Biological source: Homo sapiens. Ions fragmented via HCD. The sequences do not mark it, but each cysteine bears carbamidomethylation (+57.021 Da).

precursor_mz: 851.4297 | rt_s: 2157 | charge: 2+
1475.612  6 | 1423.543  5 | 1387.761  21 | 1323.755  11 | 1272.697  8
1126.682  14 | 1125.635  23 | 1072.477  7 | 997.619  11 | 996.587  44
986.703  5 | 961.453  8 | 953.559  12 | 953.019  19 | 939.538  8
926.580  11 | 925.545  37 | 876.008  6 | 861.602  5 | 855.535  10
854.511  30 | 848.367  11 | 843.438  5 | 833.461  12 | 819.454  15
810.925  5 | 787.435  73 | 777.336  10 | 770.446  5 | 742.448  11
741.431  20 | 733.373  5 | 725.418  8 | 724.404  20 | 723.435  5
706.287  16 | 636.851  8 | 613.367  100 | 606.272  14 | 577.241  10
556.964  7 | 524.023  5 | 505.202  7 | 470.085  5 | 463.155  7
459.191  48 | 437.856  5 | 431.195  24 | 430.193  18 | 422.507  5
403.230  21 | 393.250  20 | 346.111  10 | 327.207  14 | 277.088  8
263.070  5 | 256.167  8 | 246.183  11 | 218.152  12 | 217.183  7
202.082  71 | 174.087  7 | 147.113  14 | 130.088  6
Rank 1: SNLDM[+15.9949]EAALQPLGQAK, near certain, 99%
Modified residues: oxidation on M5; Molecular formula: C71H120N20O26S; Mass error: +2.6 ppm; Matched intensity: 45%; Backbone bonds with an ion: 11 of 15; From protein: DENN domain-containing protein 1A (DENND1A, Q8TEH3); Protein positions: 576-591; Observed mass: 1700.845 Da
Marked peaks:
613.367  y6
202.082  b2
996.587  y10
925.545  y9
854.511  y8
1125.635  y11
403.230  y4
724.404  y7-NH3
741.431  y7
430.193  b4
147.113  y1
218.152  y2
256.167  int AAL
277.088  int M[+15.9949]E
1072.477  b10-NH3
174.087  a2
130.088  y1-NH3
263.070  int DM[+15.9949]